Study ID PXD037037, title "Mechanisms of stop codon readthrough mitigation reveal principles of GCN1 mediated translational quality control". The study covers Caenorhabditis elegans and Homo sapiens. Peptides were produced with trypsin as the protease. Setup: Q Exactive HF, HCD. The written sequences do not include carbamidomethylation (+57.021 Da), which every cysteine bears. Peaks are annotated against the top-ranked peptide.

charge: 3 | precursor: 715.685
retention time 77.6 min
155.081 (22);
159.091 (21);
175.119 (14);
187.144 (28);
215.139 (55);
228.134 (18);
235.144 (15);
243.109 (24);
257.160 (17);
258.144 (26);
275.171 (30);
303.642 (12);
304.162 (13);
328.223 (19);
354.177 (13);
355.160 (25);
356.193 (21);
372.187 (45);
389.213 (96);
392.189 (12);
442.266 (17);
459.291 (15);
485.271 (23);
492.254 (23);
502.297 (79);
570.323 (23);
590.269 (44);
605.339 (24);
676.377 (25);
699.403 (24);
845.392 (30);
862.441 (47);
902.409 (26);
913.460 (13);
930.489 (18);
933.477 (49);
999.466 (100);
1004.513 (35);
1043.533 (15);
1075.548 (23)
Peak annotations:
175.119,y1
492.254,b5
590.269,y5
605.339,b6
676.377,b7
845.392,y8
862.441,b9
902.409,y9
933.477,b10
999.466,y10
1004.513,b11
1075.548,b12
Candidate sequences:
1. (+42.01)-AALGHLAGEAAAAPGPGTPCASR, 99%
Elemental formula: C90H145N29O30S; Theoretical neutral mass: 2144.0433 Da; Intensity explained: 37%; Bond coverage: 12 of 22; Protein match: UPF0488 protein C8orf33 (C8orf33, Q9H7E9); Protein positions: 2-24; Neutral mass: 2144.033 Da; Residues whose order the peaks leave open: A1-H5, G8-E9, P16-T18, P19-S22